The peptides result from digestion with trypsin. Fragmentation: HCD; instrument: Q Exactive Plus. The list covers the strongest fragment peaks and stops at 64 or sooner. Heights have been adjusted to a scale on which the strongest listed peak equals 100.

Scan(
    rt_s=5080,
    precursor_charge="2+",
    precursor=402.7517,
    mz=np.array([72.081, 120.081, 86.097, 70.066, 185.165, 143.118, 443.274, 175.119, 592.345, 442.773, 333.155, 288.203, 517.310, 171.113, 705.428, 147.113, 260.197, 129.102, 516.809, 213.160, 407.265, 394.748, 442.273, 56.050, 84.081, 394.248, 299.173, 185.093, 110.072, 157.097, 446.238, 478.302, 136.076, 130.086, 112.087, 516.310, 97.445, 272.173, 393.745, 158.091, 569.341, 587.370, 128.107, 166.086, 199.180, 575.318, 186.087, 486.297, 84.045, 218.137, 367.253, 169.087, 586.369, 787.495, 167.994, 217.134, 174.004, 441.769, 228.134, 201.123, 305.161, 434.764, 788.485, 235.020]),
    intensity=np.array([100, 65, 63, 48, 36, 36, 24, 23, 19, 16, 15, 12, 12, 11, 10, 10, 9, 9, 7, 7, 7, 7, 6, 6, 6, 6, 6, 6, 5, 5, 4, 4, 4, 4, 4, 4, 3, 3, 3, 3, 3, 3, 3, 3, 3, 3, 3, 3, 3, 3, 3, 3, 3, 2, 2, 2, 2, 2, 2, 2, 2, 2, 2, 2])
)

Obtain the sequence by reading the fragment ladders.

The neutral mass of the precursor (m/z 402.7517, 2+) is 803.489 Da.

y series (read from the C-terminus; start 19.018, water plus a proton):
y1 147.113: +128.095 = K
y2 260.197: +113.084 = L/I
y3 407.265: +147.068 = F
y4 478.302: +71.037 = A
y5 592.345: +114.043 = N
y6 705.428: +113.083 = L/I
Remaining mass between the last y ion and MH+: 99.07 = V

VLNAFLK, calculated mass 803.491 Da, is the peptide that was matched. Note that the steps do not separate L from I.

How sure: 0.99
Annotated peaks: y1 = 147.113; y2 = 260.197; y3 = 407.265; y4 = 478.302; y5 = 592.345; y6 = 705.428; b2 = 213.160; y1-H2O = 129.102; y1-NH3 = 130.086; y5-NH3 = 575.318; a2 = 185.165; prec-H2O++ = 393.745; int(NA-CO) = 158.091; int(NA) = 186.087; int(LN) = 228.134; int(LNA) = 299.173; int(NAF) = 333.155; int(LNAF) = 446.238; Imm-V = 72.081; Imm-K-NH3 = 84.081; Imm-L/I = 86.097; Imm-F = 120.081